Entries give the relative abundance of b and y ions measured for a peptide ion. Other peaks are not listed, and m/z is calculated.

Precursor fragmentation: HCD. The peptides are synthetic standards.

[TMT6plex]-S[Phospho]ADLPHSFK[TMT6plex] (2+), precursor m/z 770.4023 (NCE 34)
{374.221, 10} <y4++>;
{376.276, 54} <y1>;
{397.169, 18} <b1>;
{422.748, 15} <y5++>;
{468.206, 2} <b2>;
{479.290, 2} <y6++>;
{523.344, 39} <y2>;
{583.233, 45} <b3>;
{610.376, 72} <y3>;
{696.317, 18} <b4>;
{747.435, 29} <y4>;
{844.488, 100} <y5>;
{957.572, 33} <y6>;
{1072.599, 6} <y7>;
{1143.636, 4} <y8>

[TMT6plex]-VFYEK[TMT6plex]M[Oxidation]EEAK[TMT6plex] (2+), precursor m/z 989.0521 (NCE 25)
{329.239, 58} <b1>;
{376.276, 63} <y1>;
{447.313, 100} <y2>;
{476.307, 38} <b2>;
{576.355, 50} <y3>;
{605.349, 58} <y6++>;
{639.370, 25} <b3>;
{669.871, 14} <y7++>;
{705.398, 23} <y4>;
{751.402, 11} <y8++>;
{765.899, 13} <b8++>;
{768.413, 42} <b4>;
{801.418, 18} <b9++>;
{824.936, 74} <y9++>;
{852.433, 14} <y5>;
{1125.671, 21} <b5>;
{1209.691, 32} <y6>;
{1272.706, 17} <b6>;
{1338.734, 26} <y7>;
{1401.749, 23} <b7>;
{1501.797, 18} <y8>;
{1530.791, 45} <b8>;
{1601.829, 18} <b9>;
{1648.866, 28} <y9>

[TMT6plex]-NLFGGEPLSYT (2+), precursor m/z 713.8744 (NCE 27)
{283.129, 11} <y2>;
{370.161, 2} <y3>;
{457.297, 3} <b2>;
{580.298, 14} <y5>;
{604.366, 7} <b3>;
{661.387, 4} <b4>;
{718.409, 5} <b5>;
{847.451, 100} <b6>;
{944.504, 2} <b7>;
{1057.588, 27} <b8>;
{1144.620, 22} <b9>

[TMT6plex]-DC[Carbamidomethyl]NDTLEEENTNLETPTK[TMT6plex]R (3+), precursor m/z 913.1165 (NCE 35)
{175.119, 39} <y1>;
{266.692, 3} <y2++>;
{345.197, 37} <b1>;
{365.742, 19} <y4++>;
{416.266, 36} <y5++>;
{480.787, 7} <y6++>;
{505.228, 15} <b2>;
{532.377, 4} <y2>;
{537.329, 13} <y7++>;
{594.351, 7} <y8++>;
{619.271, 17} <b3>;
{644.875, 13} <y9++>;
{701.896, 14} <y10++>;
{730.477, 45} <y4>;
{734.298, 100} <b4>;
{766.418, 10} <y11++>;
{830.939, 10} <y12++>;
{831.525, 34} <y5>;
{835.345, 72} <b5>;
{895.460, 6} <y13++>;
{948.429, 56} <b6>;
{952.002, 5} <y14++>;
{960.568, 36} <y6>;
{1002.526, 16} <y15++>;
{1073.652, 21} <y7>;
{1077.472, 70} <b7>;
{1187.695, 22} <y8>;
{1197.076, 5} <y18++>;
{1206.515, 41} <b8>;
{1282.115, 19} <b18++>;
{1288.742, 16} <y9>;
{1335.557, 26} <b9>;
{1402.785, 14} <y10>;
{1449.600, 10} <b10>;
{1531.828, 10} <y11>;
{1660.870, 8} <y12>;
{1664.691, 4} <b12>;
{1789.913, 10} <y13>;
{1902.997, 4} <y14>

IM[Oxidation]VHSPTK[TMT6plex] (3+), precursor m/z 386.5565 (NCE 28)
{249.131, 11} <b4++>;
{261.127, 11} <b2>;
{287.692, 29} <y3++>;
{292.647, 3} <b5++>;
{360.195, 6} <b3>;
{376.276, 61} <y1>;
{399.737, 24} <y5++>;
{449.271, 5} <y6++>;
{477.323, 59} <y2>;
{497.254, 11} <b4>;
{522.789, 30} <y7++>;
{574.376, 100} <y3>;
{584.286, 4} <b5>;
{661.408, 53} <y4>;
{798.467, 7} <y5>

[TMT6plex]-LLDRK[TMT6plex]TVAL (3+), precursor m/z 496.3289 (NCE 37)
{132.102, 27} <y1>;
{203.139, 30} <y2>;
{343.254, 42} <b1>;
{364.237, 28} <b4++>;
{456.338, 30} <b2>;
{458.811, 100} <y6++>;
{516.324, 11} <y7++>;
{571.365, 82} <b3>;
{572.866, 36} <y8++>;
{642.924, 7} <b7++>;
{760.513, 11} <y5>

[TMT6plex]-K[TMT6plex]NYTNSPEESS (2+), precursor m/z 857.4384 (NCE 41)
{106.050, 10} <y1>;
{193.082, 12} <y2>;
{322.124, 2} <y3>;
{540.316, 100} <b5++>;
{548.220, 9} <y5>;
{583.832, 58} <b6++>;
{587.428, 26} <b1>;
{632.359, 4} <b7++>;
{696.880, 19} <b8++>;
{701.471, 26} <b2>;
{761.401, 3} <b9++>;
{864.534, 14} <b3>;
{965.582, 10} <b4>;
{1079.625, 27} <b5>;
{1166.657, 8} <b6>

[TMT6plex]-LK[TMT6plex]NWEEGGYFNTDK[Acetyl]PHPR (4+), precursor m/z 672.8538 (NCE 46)
{137.082, 6} <y3+++>;
{175.119, 49} <y1>;
{205.119, 5} <y3++>;
{253.645, 8} <y4++>;
{272.172, 100} <y2>;
{338.698, 2} <y5++>;
{343.254, 15} <b1>;
{350.760, 9} <b2++>;
{407.781, 31} <b3++>;
{409.231, 21} <y3>;
{500.821, 20} <b4++>;
{506.283, 91} <y4>;
{565.342, 52} <b5++>;
{629.863, 38} <b6++>;
{658.374, 48} <b7++>;
{676.389, 45} <y5>;
{686.885, 73} <b8++>;
{700.512, 5} <b2>;
{768.417, 9} <b9++>;
{791.416, 11} <y6>;
{814.555, 9} <b3>;
{892.464, 8} <y7>;
{1000.634, 3} <b4>;
{1006.506, 7} <y8>;
{1129.677, 3} <b5>;
{1372.763, 3} <b8>

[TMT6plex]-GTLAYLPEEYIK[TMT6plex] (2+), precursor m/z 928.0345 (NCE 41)
{287.192, 13} <b1>;
{376.276, 42} <y1>;
{388.239, 40} <b2>;
{489.360, 17} <y2>;
{501.323, 53} <b3>;
{572.361, 100} <b4>;
{652.423, 13} <y3>;
{734.418, 4} <y10++>;
{735.424, 62} <b5>;
{781.466, 8} <y4>;
{848.508, 20} <b6>;
{910.508, 3} <y5>;
{1007.561, 22} <y6>;
{1074.603, 2} <b8>;
{1120.645, 3} <y7>;
{1203.646, 2} <b9>;
{1283.708, 1} <y8>

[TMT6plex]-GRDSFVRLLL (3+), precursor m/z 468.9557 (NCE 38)
{132.102, 43} <y1>;
{222.150, 27} <b2++>;
{245.186, 23} <y2>;
{279.664, 97} <b3++>;
{287.192, 7} <b1>;
{323.180, 17} <b4++>;
{396.714, 50} <b5++>;
{446.248, 40} <b6++>;
{514.371, 23} <y4>;
{524.298, 13} <b7++>;
{558.320, 100} <b3>;
{559.838, 17} <y9++>;
{613.440, 53} <y5>;
{760.508, 23} <y6>;
{847.540, 43} <y7>;
{962.567, 10} <y8>